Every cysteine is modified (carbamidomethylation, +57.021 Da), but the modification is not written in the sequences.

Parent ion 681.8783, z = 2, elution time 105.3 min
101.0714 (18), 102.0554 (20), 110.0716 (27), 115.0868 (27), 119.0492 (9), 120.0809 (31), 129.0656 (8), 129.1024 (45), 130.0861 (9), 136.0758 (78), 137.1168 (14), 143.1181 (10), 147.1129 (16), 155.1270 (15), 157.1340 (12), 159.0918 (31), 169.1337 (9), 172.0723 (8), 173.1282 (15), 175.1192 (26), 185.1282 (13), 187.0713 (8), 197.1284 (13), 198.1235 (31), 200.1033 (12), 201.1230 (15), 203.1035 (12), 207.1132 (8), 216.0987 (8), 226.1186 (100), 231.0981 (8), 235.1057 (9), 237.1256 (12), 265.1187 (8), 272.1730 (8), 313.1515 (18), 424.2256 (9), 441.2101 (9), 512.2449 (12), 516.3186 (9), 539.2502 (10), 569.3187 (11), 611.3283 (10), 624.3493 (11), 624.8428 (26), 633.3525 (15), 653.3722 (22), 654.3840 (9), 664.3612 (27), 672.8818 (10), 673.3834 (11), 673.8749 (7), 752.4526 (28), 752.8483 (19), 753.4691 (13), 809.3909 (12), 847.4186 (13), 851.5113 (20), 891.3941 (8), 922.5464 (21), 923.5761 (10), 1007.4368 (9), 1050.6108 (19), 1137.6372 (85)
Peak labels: y1 (175.1192); y4 (516.3186); y5 (653.3722); y7 (851.5113); y8 (922.5464); y10 (1050.6108); y11 (1137.6372); y11 2+ (569.3187); y12 2+ (633.3525); b2 (226.1186); b3 (313.1515); b5 (441.2101); b6 (512.2449); b9 2+ (424.2256); y12-H2O 2+ (624.3493); y12-NH3 2+ (624.8428); a2 (198.1235); int GA (129.0656); int GAA (200.1033); int QS (216.0987); imm(Q) (101.0714); imm(E) (102.0554); imm(H) (110.0716)
Sequences that fit:
1. PQSGAAVVHEIVR, 0.99
Modifications: none | Error: +0.4 ppm | Share of listed intensity explained: 46% | Bond coverage: 8 of 12 | Protein: Glutamate carboxypeptidase 2 (FOLH1, Q04609) | Organism: Homo sapiens | Order not fixed by the main ion series: G4-A5, E10-V12

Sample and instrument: Source species: Homo sapiens. Experimental condition: material: prostate tissue (FFPE); method: Super-SILAC spike-in, Q Exactive; extract: whole cell protein extract, FASP, SAX fractionated. Fragmentation type: HCD.